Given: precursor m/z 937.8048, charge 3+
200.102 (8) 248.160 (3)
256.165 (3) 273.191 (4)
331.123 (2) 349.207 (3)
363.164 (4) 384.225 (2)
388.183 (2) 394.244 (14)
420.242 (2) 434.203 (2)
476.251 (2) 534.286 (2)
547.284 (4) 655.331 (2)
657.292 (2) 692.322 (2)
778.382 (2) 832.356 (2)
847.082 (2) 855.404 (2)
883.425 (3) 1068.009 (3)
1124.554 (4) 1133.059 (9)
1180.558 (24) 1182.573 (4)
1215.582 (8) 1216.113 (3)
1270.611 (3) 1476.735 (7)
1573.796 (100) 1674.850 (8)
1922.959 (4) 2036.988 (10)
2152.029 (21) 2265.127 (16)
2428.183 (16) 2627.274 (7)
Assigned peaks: 248.16 y2 +TK; 349.21 y3 +T; 420.24 y4 +A; 534.29 y5 +N; 883.43 y7 +WY; 1180.56 y10 +PAE; 1476.74 y13 +PAK; 1573.80 y14 +P; 1674.85 y15 +T; 1922.96 y17 +TF; 2036.99 y18 +N; 2152.03 y19 +D; 2265.13 y20 +L; 1133.06 y20 2+; 2428.18 y21 +Y; 2627.27 y23 +AQ; 256.17 b3 +ALA; 384.23 b4 +Q; 547.28 b5 +Y; 1068.01 y19-NH3 2+; 1124.55 y20-NH3 2+; 200.10 internal AQ; 331.12 internal DNT; 363.16 internal AQY; 388.18 internal NATT; 394.24 internal PPAK; 476.25 internal LAQY
Candidate: ALAQYLDNTFTPPAKPAEWYNATTK (prob. 0.99)
Formula: C130H191N31O39
Calculated mass: 2810.3915 Da
Precursor error: +0.4 ppm
Intensity explained: 88%
Backbone bonds with an ion: 16 of 24
Protein: Hypothetical lipoprotein (Fjoh_3180, A5FF18)
Species: Flavobacterium johnsoniae

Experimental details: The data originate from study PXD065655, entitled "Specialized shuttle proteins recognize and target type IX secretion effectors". The material is from Flavobacterium johnsoniae. Sample details: strain: CJ1827 (streptomycin-resistant derivative of ATCC 17061); material: cell lysate; medium: Casitone Yeast Extract (CYE); extract: anti-GFP co-immunoprecipitation after DSSO cross-linking. Enzymatic digestion was performed using trypsin. Tandem mass spectra were obtained on Q Exactive Plus. Fragment m/z values are singly charged equivalents where a charge could be assigned, and as recorded otherwise.